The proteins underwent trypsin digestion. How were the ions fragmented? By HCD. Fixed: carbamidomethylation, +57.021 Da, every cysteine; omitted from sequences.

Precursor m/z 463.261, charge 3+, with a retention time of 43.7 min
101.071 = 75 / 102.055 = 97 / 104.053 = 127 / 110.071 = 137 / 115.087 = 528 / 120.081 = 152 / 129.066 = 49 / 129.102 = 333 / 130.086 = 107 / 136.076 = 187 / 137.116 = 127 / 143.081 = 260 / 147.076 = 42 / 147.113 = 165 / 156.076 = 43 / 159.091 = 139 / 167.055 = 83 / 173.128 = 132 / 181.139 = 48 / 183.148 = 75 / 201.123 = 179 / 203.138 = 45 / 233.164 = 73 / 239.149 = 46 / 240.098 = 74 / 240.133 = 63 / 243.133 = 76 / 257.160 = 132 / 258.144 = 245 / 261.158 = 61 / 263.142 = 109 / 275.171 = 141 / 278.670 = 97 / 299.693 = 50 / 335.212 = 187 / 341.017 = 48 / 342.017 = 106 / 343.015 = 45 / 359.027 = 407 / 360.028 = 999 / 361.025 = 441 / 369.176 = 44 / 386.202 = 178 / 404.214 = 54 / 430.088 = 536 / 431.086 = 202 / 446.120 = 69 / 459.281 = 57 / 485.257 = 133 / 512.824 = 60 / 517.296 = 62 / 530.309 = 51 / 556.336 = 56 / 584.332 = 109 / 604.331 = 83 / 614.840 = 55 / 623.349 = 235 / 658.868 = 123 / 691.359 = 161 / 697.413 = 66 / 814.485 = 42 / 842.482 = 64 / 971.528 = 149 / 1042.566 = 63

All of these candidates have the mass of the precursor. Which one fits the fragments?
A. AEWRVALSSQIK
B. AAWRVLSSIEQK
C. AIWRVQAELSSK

B fits best.

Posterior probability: 0.99
What each peak is: 147.113 is y(1); 275.171 is y(2); 404.214 is y(3); 517.296 is y(4); 604.331 is y(5); 691.359 is y(6); 530.309 is y(9)++; 623.349 is y(10)++; 658.868 is y(11)++; 143.081 is b(2); 485.257 is b(4); 243.133 is b(4)++; 584.332 is b(5); 697.413 is b(6); 129.102 is y(1)-H2O; 130.086 is y(1)-NH3; 257.160 is y(2)-H2O; 258.144 is y(2)-NH3; 386.202 is y(3)-H2O; 614.840 is y(10)-NH3++; 115.087 is a(2); 556.336 is a(5); 101.071 is immonium Q; 102.055 is immonium E; 159.091 is immonium W